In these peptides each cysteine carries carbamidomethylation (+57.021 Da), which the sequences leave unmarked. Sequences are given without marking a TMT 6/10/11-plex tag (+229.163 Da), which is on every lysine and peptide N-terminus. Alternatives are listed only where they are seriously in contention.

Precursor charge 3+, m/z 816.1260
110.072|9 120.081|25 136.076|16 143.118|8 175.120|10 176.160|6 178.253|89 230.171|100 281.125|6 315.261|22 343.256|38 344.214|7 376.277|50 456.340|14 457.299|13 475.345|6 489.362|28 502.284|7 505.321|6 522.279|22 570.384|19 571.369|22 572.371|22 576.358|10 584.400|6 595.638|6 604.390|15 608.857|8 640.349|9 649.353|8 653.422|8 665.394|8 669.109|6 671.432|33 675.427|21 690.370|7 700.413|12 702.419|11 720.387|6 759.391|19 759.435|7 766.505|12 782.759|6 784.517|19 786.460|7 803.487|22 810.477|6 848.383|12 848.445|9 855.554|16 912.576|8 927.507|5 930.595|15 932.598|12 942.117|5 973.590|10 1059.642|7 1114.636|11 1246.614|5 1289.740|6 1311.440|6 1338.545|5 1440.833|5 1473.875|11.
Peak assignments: {"y1+": 376.277, "y2+": 489.362, "y3+": 604.390, "y4+": 675.427, "y5+": 803.487, "y7+": 973.590, "b1+": 344.214, "b2+": 457.299, "b3+": 570.384, "b4+": 671.432, "b5+": 784.517, "b6+": 855.554, "b7+": 912.576, "b9+": 1114.636, "y5-NH3+": 786.460, "y14-NH3++": 759.391, "b4-H2O+": 653.422, "b5-H2O+": 766.505, "intact tag": 230.171}
Interpretation: NLLTIAGSDSSGGAGIQADLK (99%)
Theoretical neutral mass: 2445.3481 Da
Error: +3.3 ppm
Share of listed intensity explained: 43%
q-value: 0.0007
Protein: Hydroxymethylpyrimidine/phosphomethylpyrimidine kinase (Dhaf_2522, B8FUD6)
Location: 3-23
Species: Desulfitobacterium hafniense
Measured neutral mass: 2445.356 Da
Residues whose order the peaks leave open: S8-D9, S10-A14, G15-I16

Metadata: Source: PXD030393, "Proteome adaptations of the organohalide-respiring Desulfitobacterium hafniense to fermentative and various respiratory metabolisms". The material is from Desulfitobacterium hafniense DCB-2. Conditions of this sample: strain: DCB-2; material: cells; extract: OFF-Gel peptide fraction; fraction: 01. Proteins were subjected to digestion with trypsin. Data were collected with HCD fragmentation on Orbitrap Fusion Lumos.